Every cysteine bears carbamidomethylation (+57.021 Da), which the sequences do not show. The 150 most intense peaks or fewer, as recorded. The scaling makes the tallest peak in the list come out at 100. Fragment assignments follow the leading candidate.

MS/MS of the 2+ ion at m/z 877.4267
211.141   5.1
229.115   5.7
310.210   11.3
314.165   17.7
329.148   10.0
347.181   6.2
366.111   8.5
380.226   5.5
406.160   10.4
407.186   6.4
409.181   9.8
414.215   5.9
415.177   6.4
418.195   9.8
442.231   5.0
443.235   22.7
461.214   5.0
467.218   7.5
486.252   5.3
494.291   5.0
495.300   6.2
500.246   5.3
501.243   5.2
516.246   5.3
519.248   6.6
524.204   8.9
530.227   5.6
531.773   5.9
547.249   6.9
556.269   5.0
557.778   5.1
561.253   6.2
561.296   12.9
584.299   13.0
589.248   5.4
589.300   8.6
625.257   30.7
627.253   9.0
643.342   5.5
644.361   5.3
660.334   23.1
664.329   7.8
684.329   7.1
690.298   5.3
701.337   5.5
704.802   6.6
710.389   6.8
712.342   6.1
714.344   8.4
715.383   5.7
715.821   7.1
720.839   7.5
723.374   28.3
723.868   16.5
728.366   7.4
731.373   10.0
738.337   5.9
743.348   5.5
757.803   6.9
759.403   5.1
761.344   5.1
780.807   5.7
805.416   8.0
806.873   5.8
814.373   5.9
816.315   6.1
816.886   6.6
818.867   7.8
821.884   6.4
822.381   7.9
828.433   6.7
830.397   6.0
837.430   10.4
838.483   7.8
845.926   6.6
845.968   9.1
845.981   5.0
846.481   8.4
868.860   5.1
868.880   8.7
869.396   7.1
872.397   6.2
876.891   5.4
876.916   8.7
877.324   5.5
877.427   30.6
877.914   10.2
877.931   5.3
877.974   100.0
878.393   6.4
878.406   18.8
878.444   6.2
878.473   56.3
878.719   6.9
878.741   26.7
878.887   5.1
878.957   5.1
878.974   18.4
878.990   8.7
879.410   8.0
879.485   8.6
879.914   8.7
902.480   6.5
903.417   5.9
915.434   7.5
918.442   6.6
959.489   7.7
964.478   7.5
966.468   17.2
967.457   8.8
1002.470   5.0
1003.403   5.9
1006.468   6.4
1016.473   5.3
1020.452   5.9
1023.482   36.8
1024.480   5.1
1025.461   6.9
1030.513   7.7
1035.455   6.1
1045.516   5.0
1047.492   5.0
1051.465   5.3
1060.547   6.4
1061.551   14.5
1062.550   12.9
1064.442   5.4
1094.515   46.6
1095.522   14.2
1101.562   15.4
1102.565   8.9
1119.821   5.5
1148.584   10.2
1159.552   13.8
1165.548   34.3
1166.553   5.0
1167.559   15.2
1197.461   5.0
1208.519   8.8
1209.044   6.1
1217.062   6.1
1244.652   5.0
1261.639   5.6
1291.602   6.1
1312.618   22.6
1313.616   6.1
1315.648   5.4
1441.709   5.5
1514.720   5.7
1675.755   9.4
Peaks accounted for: y3 (409.181), y4 (524.204), y5 (625.257), y6 (738.337), y8 (966.468), y9 (1023.482), y10 (1094.515), y11 (1165.548), y12 (1312.618), y13++ (720.839), b3 (314.165), b4 (442.231), b5 (589.300), b6 (660.334), b7 (731.373), y9-NH3 (1006.468), y10-CH4SO (1030.513), y13-NH3++ (712.342), b7-NH3 (714.344), prec++ (877.427), internal AEQ (329.148), prec++ M+1 (877.931), y9 M+1 (1024.480), y10 M+1 (1095.522), y11 M+1 (1166.553), y12 M+1 (1313.616)
Assignment: LAEQFAAGEVLTDM[Oxidation]SR
Confidence: almost certain, 99%
Other possibilities: none found
Mods: oxidation on M14 | Chemical formula: C74H120N20O27S | Matched intensity: 26% | Residues the ladder does not order: L1-E3, E9-V10, M14-R16

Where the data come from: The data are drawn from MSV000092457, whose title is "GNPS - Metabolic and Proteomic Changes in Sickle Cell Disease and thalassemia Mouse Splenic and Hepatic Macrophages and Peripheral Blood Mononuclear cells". The sample is from Mus musculus. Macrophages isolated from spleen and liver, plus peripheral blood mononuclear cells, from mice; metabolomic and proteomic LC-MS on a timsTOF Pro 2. Sample details: material: spleen macrophages; health: beta-thalassemia; genotype: Hbbth3/+ (heterozygous beta1/beta2 globin deletion). Digestion: trypsin. The peptides were measured on timsTOF Pro 2.